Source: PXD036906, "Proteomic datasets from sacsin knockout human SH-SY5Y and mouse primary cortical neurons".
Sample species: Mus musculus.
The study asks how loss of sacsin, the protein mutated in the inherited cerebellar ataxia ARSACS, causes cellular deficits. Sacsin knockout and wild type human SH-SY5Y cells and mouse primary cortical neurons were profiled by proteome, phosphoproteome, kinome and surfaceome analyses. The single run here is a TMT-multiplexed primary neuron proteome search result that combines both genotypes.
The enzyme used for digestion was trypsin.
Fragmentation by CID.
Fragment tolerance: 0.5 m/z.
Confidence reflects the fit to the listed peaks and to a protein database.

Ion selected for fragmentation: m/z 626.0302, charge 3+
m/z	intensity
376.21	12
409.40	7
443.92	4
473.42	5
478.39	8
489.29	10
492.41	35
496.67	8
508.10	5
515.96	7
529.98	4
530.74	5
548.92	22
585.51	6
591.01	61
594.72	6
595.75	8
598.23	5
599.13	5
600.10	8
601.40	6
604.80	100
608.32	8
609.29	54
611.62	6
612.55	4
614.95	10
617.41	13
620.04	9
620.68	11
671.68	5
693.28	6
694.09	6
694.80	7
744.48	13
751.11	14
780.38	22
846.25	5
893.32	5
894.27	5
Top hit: [+229.1629]-M[+15.9949]DLQLHIYQLK[+229.1629] - 0.99
Modified residues: a TMT 6/10/11-plex tag on the N-terminus, oxidation on M1 and a TMT 6/10/11-plex tag on K11 | Theoretical neutral mass: 1875.0694 Da | Error: -0.3 ppm | Matched intensity: 27% | Cleavages seen: 6 of 10 | Organism: Mus musculus
Labelled peaks:
m/z 376.21: y1
m/z 489.29: y2
m/z 617.41: y3
m/z 780.38: y4
m/z 515.96: y6²⁺
m/z 492.41: b6²⁺
m/z 548.92: b7²⁺
m/z 751.11: b10²⁺
m/z 620.04: prec-H2O³⁺